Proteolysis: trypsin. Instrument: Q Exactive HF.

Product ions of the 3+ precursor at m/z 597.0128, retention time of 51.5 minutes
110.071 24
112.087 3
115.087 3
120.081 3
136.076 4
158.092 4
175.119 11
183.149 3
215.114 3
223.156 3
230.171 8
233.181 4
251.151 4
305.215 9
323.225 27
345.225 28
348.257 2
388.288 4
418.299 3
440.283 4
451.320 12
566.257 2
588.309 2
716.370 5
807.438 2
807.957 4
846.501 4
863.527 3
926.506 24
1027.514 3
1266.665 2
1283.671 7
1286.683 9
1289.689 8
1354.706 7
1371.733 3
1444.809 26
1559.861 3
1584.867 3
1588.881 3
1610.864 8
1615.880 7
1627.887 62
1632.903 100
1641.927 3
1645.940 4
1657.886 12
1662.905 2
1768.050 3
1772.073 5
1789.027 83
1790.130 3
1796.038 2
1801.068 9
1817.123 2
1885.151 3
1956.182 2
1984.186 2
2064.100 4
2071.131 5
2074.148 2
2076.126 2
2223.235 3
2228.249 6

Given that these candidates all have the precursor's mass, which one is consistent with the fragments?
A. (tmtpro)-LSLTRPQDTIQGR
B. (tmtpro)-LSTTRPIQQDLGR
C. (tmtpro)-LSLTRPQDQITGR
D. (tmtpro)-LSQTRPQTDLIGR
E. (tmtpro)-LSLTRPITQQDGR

Candidate B, (tmtpro)-LSTTRPIQQDLGR.

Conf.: 99%
Fragment ions: y1+ +R at 175.119 | y3+ +LG at 345.225 | y5+ +QD at 588.309 | y6+ +Q at 716.370 | y8+ +PI at 926.506 | y12+ at 1371.733 | b1+ +(tmtpro)-L at 418.299 | b5+ at 863.527 | b10+ at 1444.809 | b12++ +LG at 807.957 | y1-NH3+ at 158.092 | y2-NH3+ at 215.114 | y12-NH3+ at 1354.706 | b5-NH3+ at 846.501 | precursor+ at 1789.027 | immonium R-NH3 at 112.087 | cleaved tag at 305.215